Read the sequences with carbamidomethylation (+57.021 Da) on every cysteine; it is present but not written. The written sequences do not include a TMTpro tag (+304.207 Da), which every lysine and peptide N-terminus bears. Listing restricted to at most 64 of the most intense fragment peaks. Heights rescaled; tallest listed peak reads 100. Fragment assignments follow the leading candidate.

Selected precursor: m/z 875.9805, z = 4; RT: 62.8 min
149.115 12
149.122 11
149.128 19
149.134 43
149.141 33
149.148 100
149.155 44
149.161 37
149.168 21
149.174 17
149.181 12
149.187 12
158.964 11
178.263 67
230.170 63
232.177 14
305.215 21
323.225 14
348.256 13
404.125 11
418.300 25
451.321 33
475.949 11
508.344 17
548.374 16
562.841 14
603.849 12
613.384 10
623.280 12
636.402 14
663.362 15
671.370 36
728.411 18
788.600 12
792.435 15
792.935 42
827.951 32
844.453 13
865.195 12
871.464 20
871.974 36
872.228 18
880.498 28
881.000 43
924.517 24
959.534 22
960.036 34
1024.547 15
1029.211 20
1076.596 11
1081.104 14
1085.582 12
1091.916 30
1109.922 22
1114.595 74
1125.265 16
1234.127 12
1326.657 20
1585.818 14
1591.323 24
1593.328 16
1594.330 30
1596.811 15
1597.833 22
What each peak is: {"cleaved tag": 305.22, "b1": 418.30, "y1": 451.32, "b4++": 562.84, "b6++": 671.37, "b8++": 792.44, "b9++": 827.95, "b10++": 871.46, "y12++": 880.50, "y12++ isotope": 881.00, "y14++": 959.53, "y14++ isotope": 960.04}
Ranked matches: {"LKNCGCLEASPSLEQLREENLK": "good, 90%"}
Elemental formula: C131[13C]21H257N35[15N]6O47S2
Calculated monoisotopic mass: 3499.8949 Da
Mass error: -0.6 ppm
Matched intensity: 21%
Neutral mass: 3499.893 Da
Stretches of unproven order: K2-C4, G5-C6, L7-E8, P11-L21

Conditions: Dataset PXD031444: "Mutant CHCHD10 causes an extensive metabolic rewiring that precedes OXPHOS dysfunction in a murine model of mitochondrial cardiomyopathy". Biological source: Mus musculus. Conditions of this sample: material: heart. Enzyme used for proteolysis: trypsin. Acquired on Orbitrap Fusion Lumos with HCD.